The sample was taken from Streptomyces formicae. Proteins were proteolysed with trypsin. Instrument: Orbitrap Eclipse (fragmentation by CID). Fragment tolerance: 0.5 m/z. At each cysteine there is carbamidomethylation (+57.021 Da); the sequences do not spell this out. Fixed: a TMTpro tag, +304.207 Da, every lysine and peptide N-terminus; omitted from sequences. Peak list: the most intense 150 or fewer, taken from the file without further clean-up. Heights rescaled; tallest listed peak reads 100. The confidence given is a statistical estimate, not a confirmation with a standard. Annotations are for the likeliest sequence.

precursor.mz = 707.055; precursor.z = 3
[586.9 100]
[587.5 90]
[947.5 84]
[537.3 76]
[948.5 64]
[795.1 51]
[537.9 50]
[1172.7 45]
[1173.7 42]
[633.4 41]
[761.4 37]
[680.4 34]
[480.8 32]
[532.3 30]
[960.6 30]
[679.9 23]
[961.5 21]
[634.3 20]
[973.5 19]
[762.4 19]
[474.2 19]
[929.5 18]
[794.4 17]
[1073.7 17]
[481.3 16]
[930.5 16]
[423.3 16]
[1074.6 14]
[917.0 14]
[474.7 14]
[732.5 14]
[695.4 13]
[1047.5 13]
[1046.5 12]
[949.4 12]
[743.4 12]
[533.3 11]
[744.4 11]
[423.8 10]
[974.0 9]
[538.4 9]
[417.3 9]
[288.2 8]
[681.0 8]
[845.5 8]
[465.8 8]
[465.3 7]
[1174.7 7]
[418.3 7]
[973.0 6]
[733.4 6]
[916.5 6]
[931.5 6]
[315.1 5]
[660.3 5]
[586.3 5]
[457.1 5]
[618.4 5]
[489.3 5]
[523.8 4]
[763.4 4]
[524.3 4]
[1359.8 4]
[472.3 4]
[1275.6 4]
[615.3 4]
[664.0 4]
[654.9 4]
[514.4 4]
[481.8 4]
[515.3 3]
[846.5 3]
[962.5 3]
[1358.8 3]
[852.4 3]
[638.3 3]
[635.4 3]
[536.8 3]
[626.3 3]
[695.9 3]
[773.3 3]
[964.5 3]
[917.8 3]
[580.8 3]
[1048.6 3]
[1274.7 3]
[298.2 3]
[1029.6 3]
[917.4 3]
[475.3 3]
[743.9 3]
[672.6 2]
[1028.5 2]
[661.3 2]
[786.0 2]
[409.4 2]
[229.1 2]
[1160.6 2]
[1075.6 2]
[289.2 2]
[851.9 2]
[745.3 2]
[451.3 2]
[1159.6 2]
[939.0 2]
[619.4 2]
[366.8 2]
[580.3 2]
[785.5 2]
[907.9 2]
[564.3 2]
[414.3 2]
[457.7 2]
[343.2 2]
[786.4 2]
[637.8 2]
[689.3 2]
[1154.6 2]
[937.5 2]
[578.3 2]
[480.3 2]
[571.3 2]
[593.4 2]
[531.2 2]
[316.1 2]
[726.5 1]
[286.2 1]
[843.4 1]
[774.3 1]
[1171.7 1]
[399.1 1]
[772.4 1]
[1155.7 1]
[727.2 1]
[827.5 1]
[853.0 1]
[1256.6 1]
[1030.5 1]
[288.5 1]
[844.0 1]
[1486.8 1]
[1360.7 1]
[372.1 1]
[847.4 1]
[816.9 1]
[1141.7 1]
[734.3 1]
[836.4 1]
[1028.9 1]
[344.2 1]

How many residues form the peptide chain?
15 amino acid residues.

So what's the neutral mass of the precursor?
(m/z − 1.00728) × 3 = 2118.143 Da.

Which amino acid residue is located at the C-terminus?
R (arginine).

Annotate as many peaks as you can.
- y2, 288.2
- y3, 417.3
- b5^2, 423.3
- y7^2, 474.2
- b6^2, 480.8
- b2, 489.3
- y4-H2O, 514.4
- y8^2, 523.8
- y4, 532.3
- y4 isotope, 533.3
- b7^2, 537.3
- b8^2, 586.9
- y5-H2O, 615.3
- b3, 618.4
- b3 isotope, 619.4
- y5, 633.4
- y5 isotope, 634.3
- b9^2, 680.4
- b4, 732.5
- b4 isotope, 733.4
- y6-H2O, 743.4
- y6, 761.4
- y6 isotope, 762.4
- b11^2, 794.4
- b5, 845.5
- b5 isotope, 846.5
- b13^2, 917.0
- y7-H2O, 929.5
- y7, 947.5
- y7 isotope, 948.5
- b6, 960.6
- b6 isotope, 961.5
- b14^2, 973.0
- y8-NH3, 1029.6
- y8-NH3 isotope, 1030.5
- y8, 1046.5
- b7, 1073.7
- b7 isotope, 1074.6
- y9, 1159.6
- b8, 1172.7
- b8 isotope, 1173.7
- y10, 1274.7
- b9, 1358.8

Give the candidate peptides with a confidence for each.
LAENIDLVWQTDELR (highly likely, 90%)